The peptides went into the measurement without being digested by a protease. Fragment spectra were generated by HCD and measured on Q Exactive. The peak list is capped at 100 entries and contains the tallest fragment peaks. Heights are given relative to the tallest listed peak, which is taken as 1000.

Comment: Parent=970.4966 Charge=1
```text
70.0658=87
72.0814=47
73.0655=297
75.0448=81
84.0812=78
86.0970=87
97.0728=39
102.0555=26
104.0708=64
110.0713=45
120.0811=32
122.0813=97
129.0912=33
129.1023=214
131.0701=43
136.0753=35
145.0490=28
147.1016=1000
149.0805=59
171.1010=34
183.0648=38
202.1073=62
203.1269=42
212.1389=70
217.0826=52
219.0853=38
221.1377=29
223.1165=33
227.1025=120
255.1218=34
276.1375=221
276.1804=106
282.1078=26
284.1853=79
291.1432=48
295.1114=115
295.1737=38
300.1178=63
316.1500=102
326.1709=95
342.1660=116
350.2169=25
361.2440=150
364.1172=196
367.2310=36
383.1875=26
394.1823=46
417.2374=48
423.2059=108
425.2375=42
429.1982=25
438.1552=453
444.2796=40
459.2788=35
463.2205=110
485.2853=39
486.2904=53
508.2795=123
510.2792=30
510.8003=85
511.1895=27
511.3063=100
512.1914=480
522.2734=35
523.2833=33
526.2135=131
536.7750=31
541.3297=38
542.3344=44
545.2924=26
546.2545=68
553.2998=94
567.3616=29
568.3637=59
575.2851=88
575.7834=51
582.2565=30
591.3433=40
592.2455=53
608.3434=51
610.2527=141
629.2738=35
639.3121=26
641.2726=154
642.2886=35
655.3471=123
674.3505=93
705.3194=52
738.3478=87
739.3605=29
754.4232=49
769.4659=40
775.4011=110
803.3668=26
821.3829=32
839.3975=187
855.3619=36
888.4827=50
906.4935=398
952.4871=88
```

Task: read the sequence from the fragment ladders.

The precursor ion (m/z 970.4966, charge 1+) has a neutral mass of 969.489 Da.

With water plus a proton (19.018) as the starting point, the y ladder from the C-terminus reads:
y? 361.2440: +342.2262 = residues not identified by this step
y? 508.2795: +147.0355 = M(+15.99)
y? 655.3471: +147.0676 = F
y? 754.4232: +99.0761 = V
The whole peptide (MH+) lies 216.07 above the last y ion, matching a gap that fits C + L/I, or D + T, or E + S (order open)

Beginning at a proton (1.007), read the b ions from the N-terminus:
b2 217.0826: +216.0753 = a gap that fits C + L/I, or D + T, or E + S (order open)
b3 316.1500: +99.0674 = V
b4 463.2205: +147.0705 = F
b5 610.2527: +147.0322 = M(+15.99)
b6 738.3478: +128.0951 = K
b7 839.3975: +101.0497 = T
Delta (MH+ - H2O - last b): 113.09 = L/I

From these steps alone: <gap 216.0753>VFM[Oxidation]KTL. Read L as L or I.

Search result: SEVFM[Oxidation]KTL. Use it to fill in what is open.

Gap 216.0753 -> SE (216.075)
The whole peptide comes to 969.484 Da, against 969.489 measured.

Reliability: very high
Identified fragments:
ion	m/z
y3	361.2440
y4	508.2795
y5	655.3471
y6	754.4232
b2	217.0826
b3	316.1500
b4	463.2205
b5	610.2527
b6	738.3478
b7	839.3975
y4-CH4SO	444.2796
b5-CH4SO	546.2545
b5-H2O	592.2455
b6-CH4SO	674.3505
b7-CH4SO	775.4011
b7-H2O	821.3829
a5	582.2565
prec-CH4SO	906.4935
prec-H2O	952.4871
imm V	72.0814
imm K-NH3	84.0812
imm L/I	86.0970
imm E	102.0555
imm F	120.0811